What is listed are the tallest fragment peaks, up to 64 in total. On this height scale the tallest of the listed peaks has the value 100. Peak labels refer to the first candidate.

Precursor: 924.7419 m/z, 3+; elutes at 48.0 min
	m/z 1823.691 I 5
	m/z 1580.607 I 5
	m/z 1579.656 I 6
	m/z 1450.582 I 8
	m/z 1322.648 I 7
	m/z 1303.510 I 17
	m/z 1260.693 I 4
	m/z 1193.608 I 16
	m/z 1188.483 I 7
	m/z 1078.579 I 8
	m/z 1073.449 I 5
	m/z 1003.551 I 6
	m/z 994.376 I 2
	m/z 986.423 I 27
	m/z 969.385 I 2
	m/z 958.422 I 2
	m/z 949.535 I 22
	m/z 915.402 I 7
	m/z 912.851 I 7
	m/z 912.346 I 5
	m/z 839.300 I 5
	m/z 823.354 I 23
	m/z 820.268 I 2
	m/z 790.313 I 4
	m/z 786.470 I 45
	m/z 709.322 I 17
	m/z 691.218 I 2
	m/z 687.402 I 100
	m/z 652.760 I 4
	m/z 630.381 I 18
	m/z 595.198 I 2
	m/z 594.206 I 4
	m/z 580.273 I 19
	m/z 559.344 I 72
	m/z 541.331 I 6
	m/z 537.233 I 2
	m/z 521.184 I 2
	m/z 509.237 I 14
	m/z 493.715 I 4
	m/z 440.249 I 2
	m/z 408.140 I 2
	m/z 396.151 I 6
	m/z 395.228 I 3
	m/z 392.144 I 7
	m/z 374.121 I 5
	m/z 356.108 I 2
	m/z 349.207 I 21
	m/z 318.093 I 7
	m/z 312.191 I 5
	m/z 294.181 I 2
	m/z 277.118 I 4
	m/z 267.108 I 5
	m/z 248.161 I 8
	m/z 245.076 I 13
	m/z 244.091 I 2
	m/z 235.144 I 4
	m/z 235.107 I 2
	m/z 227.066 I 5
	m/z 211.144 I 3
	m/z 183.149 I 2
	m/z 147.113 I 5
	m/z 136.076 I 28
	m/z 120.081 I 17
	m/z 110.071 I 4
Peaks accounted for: 147.113 = y1 | 248.161 = y2 | 349.207 = y3 | 559.344 = y5 | 630.381 = y6 | 687.402 = y7 | 786.470 = y8 | 949.535 = y9 | 1078.579 = y10 | 1193.608 = y11 | 1322.648 = y12 | 267.108 = b2 | 396.151 = b3 | 509.237 = b4 | 580.273 = b5 | 709.322 = b6 | 823.354 = b7 | 986.423 = b8 | 493.715 = b8^2 | 1073.449 = b9 | 537.233 = b9^2 | 1188.483 = b10 | 1303.510 = b11 | 1450.582 = b12 | 790.313 = b13^2 | 1823.691 = b15 | 912.346 = b15^2 | 541.331 = y5-H2O | 969.385 = b8-NH3 | 958.422 = a8 | 183.149 = PL-CO internal | 211.144 = PL internal | 227.066 = ED-H2O internal | 244.091 = EN internal | 245.076 = ED internal | 277.118 = FE internal | 294.181 = PLT-H2O internal | 312.191 = PLT internal | 318.093 = SDD internal | 356.108 = EDE-H2O internal | 374.121 = EDE internal | 392.144 = DFE internal | 408.140 = DEY internal | 521.184 = FEDE internal | 110.071 = imm(H) | 120.081 = imm(F) | 136.076 = imm(Y) | 912.851 = b15^2 13C
Sequences that fit:
- HEELAENYSDDFEDEYVGAPLTTK | very high
Molecular formula: C121H174N28O47; Monoisotopic mass: 2771.2086 Da; Intensity explained: 91%; Bond coverage: 21 of 23; Order taken from the database: H1-E2, P20-L21

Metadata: Organism of origin: Homo sapiens. Digestion of the proteins employed trypsin. The fragmentation method was HCD.